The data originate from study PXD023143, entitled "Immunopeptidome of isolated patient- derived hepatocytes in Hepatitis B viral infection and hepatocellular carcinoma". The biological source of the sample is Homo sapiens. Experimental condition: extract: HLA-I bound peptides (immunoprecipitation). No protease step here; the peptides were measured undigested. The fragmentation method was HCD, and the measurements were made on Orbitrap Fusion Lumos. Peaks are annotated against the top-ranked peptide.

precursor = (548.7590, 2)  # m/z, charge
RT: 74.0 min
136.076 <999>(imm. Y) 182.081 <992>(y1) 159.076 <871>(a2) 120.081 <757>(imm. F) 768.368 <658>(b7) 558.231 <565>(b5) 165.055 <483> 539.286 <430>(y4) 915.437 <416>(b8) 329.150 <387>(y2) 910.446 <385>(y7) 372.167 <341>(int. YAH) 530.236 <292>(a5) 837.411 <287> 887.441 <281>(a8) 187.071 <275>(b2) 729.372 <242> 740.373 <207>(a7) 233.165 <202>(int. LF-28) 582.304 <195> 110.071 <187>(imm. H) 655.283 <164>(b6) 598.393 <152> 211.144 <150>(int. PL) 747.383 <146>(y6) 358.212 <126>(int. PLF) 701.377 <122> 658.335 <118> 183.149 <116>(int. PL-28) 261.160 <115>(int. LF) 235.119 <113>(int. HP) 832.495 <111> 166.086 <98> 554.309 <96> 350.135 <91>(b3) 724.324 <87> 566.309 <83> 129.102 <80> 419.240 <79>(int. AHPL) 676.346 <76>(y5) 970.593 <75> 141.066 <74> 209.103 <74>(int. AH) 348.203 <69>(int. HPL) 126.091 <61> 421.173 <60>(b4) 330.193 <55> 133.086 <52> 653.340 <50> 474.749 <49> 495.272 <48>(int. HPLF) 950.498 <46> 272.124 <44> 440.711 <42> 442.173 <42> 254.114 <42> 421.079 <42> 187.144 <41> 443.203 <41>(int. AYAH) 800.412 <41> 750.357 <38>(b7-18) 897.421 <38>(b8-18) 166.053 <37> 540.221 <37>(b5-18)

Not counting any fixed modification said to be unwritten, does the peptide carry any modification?
No reportable modification.

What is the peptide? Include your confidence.
DAYAHPLFY
Match probability: 99%